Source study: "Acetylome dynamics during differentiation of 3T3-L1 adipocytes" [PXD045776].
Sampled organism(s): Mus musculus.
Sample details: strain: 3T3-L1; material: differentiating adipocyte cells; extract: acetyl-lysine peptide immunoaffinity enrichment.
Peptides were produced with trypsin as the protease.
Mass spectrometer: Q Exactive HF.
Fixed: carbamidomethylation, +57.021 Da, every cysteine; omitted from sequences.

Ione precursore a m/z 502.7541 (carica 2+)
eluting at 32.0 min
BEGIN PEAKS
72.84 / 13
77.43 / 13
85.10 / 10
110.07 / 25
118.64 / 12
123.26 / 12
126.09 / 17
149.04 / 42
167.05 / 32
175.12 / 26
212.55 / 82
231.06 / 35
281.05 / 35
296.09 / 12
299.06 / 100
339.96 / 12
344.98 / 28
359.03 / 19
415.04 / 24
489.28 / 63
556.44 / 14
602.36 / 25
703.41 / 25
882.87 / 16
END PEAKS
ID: DDATLSGK(+42.01)R (99%)
Modifications: acetylation on K8
Precursor error: +0.2 ppm
Matched intensity: 28%
Bond coverage: 5 of 8
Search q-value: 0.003
Order taken from the database: S6-K8
Marked peaks: 175.12 is y1 | 489.28 is y4 | 602.36 is y5 | 703.41 is y6 | 231.06 is b2 | 126.09 is imm(K(ac)-NH3)